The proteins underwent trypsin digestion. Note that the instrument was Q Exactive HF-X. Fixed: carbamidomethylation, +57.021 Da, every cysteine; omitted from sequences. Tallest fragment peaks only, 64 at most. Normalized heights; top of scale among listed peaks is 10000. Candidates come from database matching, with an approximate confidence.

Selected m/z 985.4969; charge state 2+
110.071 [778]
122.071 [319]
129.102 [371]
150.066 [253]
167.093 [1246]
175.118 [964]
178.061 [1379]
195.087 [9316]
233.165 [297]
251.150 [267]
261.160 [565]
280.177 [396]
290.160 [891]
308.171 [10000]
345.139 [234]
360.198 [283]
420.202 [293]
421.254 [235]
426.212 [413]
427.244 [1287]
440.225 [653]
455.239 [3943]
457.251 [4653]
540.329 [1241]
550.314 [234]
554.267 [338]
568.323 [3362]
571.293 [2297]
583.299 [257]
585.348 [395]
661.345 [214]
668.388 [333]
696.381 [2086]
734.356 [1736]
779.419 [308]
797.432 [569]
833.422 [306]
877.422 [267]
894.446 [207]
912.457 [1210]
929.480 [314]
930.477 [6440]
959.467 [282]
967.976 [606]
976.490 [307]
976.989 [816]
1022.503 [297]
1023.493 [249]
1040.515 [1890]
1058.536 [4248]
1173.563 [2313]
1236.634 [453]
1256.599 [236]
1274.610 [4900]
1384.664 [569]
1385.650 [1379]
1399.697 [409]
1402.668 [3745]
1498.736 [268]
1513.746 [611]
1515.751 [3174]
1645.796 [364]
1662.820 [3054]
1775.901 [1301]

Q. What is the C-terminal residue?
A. Arginine, symbol R.

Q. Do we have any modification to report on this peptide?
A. No modifications to list.

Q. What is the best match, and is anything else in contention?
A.
1. GHLFLQTDQPVYNPGQR | very strong, 99%

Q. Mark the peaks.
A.
m/z 110.071: imm(H)
m/z 167.093: a2
m/z 175.118: y1
m/z 195.087: b2
m/z 233.165: int. LF-CO
m/z 251.150: int. HL
m/z 261.160: int. LF
m/z 280.177: a3
m/z 290.160: b3-H2O
m/z 308.171: b3
m/z 345.139: int. QTD
m/z 360.198: y3
m/z 427.244: a4
m/z 440.225: y4-NH3
m/z 455.239: b4
m/z 457.251: y4
m/z 540.329: a5
m/z 550.314: b5-H2O
m/z 554.267: y5-NH3
m/z 568.323: b5
m/z 571.293: y5
m/z 668.388: a6
m/z 696.381: b6
m/z 734.356: y6
m/z 779.419: b7-H2O
m/z 797.432: b7
m/z 833.422: y7
m/z 894.446: b8-H2O
m/z 912.457: b8
m/z 930.477: y8
m/z 976.490: parent-H2O++
m/z 976.989: parent-NH3++
m/z 1022.503: b9-H2O
m/z 1023.493: b9-NH3
m/z 1040.515: b9
m/z 1058.536: y9
m/z 1173.563: y10
m/z 1236.634: b11
m/z 1256.599: y11-H2O
m/z 1274.610: y11
m/z 1384.664: y12-H2O
m/z 1385.650: y12-NH3
m/z 1399.697: b12
m/z 1402.668: y12
m/z 1498.736: y13-NH3
m/z 1513.746: b13
m/z 1515.751: y13
m/z 1645.796: y14-NH3
m/z 1662.820: y14
m/z 1775.901: y15

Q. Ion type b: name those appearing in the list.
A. b2, b3, b4, b5, b6, b7, b8, b9, b11, b12 and b13.